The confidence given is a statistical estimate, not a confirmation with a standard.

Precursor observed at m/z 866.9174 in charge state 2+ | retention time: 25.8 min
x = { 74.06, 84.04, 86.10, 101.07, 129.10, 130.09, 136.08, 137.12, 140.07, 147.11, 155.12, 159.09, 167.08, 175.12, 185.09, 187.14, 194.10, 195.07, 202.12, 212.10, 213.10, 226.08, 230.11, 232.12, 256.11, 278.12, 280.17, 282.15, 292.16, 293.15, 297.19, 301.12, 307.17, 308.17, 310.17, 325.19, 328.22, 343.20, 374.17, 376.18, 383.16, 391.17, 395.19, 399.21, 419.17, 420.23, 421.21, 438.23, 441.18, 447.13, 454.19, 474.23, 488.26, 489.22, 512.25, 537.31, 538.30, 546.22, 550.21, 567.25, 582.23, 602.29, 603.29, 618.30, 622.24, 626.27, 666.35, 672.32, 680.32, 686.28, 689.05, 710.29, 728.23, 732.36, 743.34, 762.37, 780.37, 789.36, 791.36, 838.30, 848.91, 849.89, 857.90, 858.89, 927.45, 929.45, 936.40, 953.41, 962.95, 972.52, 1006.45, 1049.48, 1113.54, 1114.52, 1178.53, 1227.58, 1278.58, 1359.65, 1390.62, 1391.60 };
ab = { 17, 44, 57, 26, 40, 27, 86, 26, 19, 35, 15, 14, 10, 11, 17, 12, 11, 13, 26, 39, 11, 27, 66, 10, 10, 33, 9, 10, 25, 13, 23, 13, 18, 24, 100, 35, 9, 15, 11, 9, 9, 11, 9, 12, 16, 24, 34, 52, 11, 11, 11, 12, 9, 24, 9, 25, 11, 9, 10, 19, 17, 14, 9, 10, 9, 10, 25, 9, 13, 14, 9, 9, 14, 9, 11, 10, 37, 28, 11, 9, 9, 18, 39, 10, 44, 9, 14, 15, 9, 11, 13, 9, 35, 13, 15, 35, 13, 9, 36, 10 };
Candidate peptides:
  QTIYNWFNEVQYK, probability 0.99
Modified residues: none; Chemical formula: C82H113N19O23; Share of listed intensity explained: 63%; Cleavages seen: 11 of 12; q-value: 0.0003; Observed mass: 1731.820 Da
Marked peaks:
74.06	immonium T
84.04	immonium E-18
86.10	immonium L/I
101.07	a1
129.10	y1-18
130.09	y1-17
136.08	immonium Y
147.11	y1
159.09	immonium W
202.12	a2
212.10	b2-18
230.11	b2
278.12	internal-YN
293.15	y2-17
310.17	y2
325.19	b3-18
343.20	b3
420.23	y3-18
421.21	y3-17
438.23	y3
488.26	b4-18
489.22	b4-17
537.31	y4
538.30	y4 M+1
602.29	b5-18
603.29	b5-17
666.35	y5
743.34	y11-18(2+)
762.37	y6-18
780.37	y6
789.36	b6-17
857.90	precursor-18(2+)
927.45	y7
936.40	b7-17
1049.48	b8-18
1113.54	y8
1114.52	y8 M+1
1178.53	b9-18
1227.58	y9
1278.58	b10-17
1390.62	y10
1391.60	y10 M+1

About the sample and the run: Organism of origin: Apis mellifera. The study catalogues the proteins of honeybee sperm. Sperm was separated from seminal fluid of pooled ejaculates from sexually mature males and analysed by 2D PAGE with LC-MS of spots and by gel-free MudPIT. The sample: material: sperm; time: adult male, 2-3 weeks after emergence; method: MudPIT, strong cation exchange then C18, Agilent QTOF. The sample was digested using trypsin.